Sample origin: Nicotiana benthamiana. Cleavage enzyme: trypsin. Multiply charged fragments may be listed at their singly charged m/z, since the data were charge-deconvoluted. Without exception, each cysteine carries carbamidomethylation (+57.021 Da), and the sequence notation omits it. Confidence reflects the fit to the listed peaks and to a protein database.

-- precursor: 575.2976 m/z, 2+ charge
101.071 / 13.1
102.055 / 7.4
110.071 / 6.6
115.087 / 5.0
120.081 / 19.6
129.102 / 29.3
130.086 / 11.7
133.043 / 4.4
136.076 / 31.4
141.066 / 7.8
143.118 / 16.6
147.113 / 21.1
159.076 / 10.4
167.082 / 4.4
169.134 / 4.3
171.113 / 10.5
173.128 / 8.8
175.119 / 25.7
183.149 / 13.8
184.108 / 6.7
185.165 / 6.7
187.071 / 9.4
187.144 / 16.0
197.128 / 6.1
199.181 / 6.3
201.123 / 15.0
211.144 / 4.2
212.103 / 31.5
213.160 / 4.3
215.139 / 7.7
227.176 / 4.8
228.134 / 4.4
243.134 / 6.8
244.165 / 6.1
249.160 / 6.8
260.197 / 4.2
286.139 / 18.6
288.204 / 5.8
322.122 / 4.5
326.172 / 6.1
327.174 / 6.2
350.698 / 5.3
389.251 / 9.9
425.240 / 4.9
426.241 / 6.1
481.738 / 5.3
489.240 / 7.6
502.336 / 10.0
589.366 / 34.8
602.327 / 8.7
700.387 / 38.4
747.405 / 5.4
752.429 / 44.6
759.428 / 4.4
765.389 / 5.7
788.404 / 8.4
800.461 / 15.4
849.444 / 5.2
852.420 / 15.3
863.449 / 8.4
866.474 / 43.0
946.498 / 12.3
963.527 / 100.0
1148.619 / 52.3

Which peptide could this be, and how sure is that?
  ADPNYSLTIR (99%)

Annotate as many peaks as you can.
y8 = 963.527; y6 = 752.429; y7 = 866.474; y5 = 589.366; imm Y = 136.076; y1 = 175.119; y8-NH3 = 946.498; a2 = 159.076; y4 = 502.336; y3 = 389.251; b2 = 187.071; y2 = 288.204; y7-NH3 = 849.444

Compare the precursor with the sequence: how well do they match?
-1.7 ppm, based on a calculated m/z of 575.2986.

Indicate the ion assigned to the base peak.
Ion: y8. m/z: 963.527. Corresponds to the last 8 residues (PNYSLTIR), charge 1+.

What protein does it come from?
Extensin isoform X1 (LOC104238241, A0A1U7XV97, Nicotiana sylvestris), residues 178 to 187.

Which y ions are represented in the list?
y1, y2, y3, y4, y5, y6, y7 and y8.